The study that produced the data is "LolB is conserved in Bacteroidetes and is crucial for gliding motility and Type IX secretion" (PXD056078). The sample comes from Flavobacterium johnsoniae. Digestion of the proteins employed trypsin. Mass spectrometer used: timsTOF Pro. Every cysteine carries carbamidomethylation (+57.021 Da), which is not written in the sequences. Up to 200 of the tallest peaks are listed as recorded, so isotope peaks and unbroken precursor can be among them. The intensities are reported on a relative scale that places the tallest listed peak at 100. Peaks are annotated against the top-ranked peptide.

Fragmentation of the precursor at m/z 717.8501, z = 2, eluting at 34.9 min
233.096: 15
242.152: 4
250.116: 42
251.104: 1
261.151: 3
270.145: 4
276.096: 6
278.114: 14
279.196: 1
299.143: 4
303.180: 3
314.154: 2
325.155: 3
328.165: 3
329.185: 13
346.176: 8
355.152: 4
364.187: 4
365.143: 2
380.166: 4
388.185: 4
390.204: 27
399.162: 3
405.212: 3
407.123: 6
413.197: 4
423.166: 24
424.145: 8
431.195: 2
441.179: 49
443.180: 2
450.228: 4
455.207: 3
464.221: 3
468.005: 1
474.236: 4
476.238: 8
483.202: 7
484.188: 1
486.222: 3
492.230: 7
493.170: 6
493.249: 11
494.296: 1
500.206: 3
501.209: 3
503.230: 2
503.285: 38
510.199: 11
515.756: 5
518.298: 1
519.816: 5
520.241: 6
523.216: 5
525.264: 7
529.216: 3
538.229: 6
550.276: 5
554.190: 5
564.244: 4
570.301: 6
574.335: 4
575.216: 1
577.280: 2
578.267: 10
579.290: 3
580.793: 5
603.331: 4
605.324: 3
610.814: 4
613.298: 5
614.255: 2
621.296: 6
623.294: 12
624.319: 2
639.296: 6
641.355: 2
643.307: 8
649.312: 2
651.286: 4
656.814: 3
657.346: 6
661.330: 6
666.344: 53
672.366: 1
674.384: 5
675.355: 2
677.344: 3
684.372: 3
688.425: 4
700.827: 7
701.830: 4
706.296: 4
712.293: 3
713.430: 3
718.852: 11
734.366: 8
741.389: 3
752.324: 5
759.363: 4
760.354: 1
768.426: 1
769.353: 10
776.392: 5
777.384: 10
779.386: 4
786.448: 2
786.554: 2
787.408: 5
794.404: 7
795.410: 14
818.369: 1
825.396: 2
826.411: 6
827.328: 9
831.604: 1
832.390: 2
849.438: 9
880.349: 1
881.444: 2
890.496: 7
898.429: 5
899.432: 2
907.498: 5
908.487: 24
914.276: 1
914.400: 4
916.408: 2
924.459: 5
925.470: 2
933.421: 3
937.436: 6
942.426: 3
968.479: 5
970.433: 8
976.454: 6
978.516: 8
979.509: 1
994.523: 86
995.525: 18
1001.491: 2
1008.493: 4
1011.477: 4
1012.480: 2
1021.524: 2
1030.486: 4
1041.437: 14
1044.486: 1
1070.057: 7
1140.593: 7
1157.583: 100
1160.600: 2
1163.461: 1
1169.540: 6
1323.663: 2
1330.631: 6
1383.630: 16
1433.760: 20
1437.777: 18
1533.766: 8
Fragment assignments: y3 +ENK (390.20) | y4 +L (503.29) | y5 +Y (666.34) | y6 +Q (794.40) | y7 +L (907.50) | y8 +S (994.52) | y9 +Y (1157.58) | y9++ (579.29) | b2 +NY (278.11) | b3 +Y (441.18) | b6 +SLQ (769.35) | y5-NH3 (649.31) | y6-H2O (776.39) | y6-NH3 (777.38) | y9-H2O++ (570.30) | b3-H2O (423.17) | b3-NH3 (424.15) | b4-H2O (510.20) | b5-H2O (623.29) | b6-NH3 (752.32) | b7-H2O (914.40) | a2 (250.12) | internal LQ (242.15) | internal YS (251.10) | internal SLQ (329.19) | internal YSL-H2O (346.18) | internal YSL (364.19) | internal LQY (405.21) | internal LQYL (518.30) | internal YLEN (520.24) | y8 M+1 (995.53)
Assignment: NYYSLQYLENK
Match confidence: 99%
Formula: C66H95N15O21
Theoretical neutral mass: 1433.6827 Da
Precursor error: +2.1 ppm
Intensity explained: 49%
Bonds covered: 7 of 10
From protein: Lipoprotein (SAMN05444388_105202, A0A1M5P1G2)
Location: 69-79
Organism: Flavobacterium johnsoniae
Order not fixed by the main ion series: N1-Y2, E9-K11